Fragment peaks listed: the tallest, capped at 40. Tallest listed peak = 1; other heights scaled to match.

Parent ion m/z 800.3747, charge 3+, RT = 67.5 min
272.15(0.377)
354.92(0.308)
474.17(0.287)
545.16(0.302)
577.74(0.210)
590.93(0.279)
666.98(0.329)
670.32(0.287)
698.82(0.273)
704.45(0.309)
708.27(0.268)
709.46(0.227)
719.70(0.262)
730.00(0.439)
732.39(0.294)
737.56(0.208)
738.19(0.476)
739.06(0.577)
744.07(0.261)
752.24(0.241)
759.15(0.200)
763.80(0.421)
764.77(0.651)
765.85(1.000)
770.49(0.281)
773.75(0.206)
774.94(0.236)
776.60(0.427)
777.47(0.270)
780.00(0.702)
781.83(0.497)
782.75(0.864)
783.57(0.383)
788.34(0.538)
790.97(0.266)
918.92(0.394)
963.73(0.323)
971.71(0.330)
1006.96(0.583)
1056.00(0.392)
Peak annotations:
y2 +PR: 272.15
y4 +SD: 474.17
y5 +A: 545.16
y6 +Y: 708.27
y6++: 354.92
y11++: 577.74
b15++: 752.24
b19++: 963.73
b20++ +S: 1006.96
b18-H2O++: 918.92
Possible sequences:
* SNQVGQGEVLYAADASTYASDPR	low, 60%

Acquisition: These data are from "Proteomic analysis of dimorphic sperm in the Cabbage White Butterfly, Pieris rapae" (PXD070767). The sample was prepared from Pieris rapae rapae. Enzymatic digestion was performed using trypsin. Setup: Orbitrap Fusion Lumos, CID. Fragment masses are of low resolution, good to about 0.5 m/z.